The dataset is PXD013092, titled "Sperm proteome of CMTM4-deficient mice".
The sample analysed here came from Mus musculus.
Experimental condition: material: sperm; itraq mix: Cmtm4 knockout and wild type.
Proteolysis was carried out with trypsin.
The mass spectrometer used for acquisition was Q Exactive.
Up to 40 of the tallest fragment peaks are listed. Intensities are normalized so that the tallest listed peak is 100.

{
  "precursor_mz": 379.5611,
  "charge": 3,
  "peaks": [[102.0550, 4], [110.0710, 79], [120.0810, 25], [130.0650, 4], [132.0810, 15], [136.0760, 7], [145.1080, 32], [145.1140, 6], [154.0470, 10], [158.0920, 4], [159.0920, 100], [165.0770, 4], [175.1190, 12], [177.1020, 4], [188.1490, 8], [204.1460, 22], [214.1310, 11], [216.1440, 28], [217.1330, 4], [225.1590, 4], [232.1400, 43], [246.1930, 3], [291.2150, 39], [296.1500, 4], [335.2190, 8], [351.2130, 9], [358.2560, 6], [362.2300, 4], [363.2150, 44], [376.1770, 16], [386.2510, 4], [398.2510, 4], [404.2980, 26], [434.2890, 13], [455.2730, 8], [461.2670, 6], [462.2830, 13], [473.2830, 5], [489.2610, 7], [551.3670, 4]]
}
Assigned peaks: 291.2150 is y1+ +K[+144.1021]; 404.2980 is y2+ +L; 551.3670 is y3+ +F; 461.2670 is y6++ +C[+57.0215]IP; 216.1440 is b1+ +[+144.1021]-A; 376.1770 is b2+ +C[+57.0215]; 489.2610 is b3+ +I; 188.1490 is a1+; 120.0810 is immonium F; 145.1080 is cleaved tag
Best candidate: [+144.1021]-AC[+57.0215]IPFLK[+144.1021]
Est. probability: 99%
Chemical formula: C48[13C]6H89N11[15N]2O11S
Calculated mass: 1135.6667 Da
Mass error: -4.6 ppm
Explained intensity: 30%
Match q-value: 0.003
Residues the ladder does not order: none